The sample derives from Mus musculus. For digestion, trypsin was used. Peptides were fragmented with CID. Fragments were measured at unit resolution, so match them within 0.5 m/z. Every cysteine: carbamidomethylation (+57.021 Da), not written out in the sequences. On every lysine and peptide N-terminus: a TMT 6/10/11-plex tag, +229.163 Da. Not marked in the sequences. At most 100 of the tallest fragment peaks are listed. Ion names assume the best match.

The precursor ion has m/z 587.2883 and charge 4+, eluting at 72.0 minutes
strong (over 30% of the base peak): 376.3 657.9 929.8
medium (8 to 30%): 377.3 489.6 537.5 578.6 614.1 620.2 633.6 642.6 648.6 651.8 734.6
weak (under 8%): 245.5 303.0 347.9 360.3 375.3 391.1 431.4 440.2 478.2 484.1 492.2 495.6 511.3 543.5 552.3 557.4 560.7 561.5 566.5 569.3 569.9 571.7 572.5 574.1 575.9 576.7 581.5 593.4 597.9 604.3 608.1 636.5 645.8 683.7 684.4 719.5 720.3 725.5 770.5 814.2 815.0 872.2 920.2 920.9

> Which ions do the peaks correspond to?
ion	m/z
y1	376.3
y2	489.6
y3	604.3
y4	719.5
y12(3+)	566.5
b9(2+)	633.6
b11(2+)	734.6
b13(2+)	872.2
b14(2+)	929.8
b11-18(2+)	725.5
y1 13C	377.3
y4 13C	720.3

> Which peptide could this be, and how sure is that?
AYDATTHFETTCDDIK (prob. 99%)

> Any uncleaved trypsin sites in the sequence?
None were missed.

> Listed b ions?
b9, b11, b13 and b14.

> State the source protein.
Rab GDP dissociation inhibitor beta (Gdi2, Q61598), residues 403 to 418.

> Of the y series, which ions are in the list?
y1, y2, y3, y4 and y12.